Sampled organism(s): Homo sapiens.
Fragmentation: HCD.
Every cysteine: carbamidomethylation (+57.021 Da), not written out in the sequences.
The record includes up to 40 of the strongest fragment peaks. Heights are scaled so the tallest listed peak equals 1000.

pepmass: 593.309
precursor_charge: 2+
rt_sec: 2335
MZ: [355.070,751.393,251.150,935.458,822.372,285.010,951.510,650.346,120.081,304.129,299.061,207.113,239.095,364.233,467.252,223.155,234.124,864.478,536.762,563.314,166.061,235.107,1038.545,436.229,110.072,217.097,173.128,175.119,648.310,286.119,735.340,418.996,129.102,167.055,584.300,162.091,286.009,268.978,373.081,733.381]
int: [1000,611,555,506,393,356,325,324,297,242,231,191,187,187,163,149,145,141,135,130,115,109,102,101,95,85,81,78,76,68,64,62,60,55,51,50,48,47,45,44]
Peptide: FSSLTSSTLSR
Match probability: 99%
Elemental formula: C50H84N14O19
Monoisotopic mass: 1184.6037 Da
From protein: pre-mRNA splicing regulator USH1G (USH1G, Q495M9)
Position in protein: 178-188
Taxon: Homo sapiens
Neutral mass: 1184.603 Da
Interpreted peaks: 120.081 immonium F, 175.119 y1, 207.113 a2, 217.097 b2-H2O, 235.107 b2, 304.129 b3-H2O, 467.252 y9-H2O(2+), 563.314 y5, 584.300 p-H2O(2+), 650.346 y6, 733.381 y7-H2O, 751.393 y7, 864.478 y8, 951.510 y9, 1038.545 y10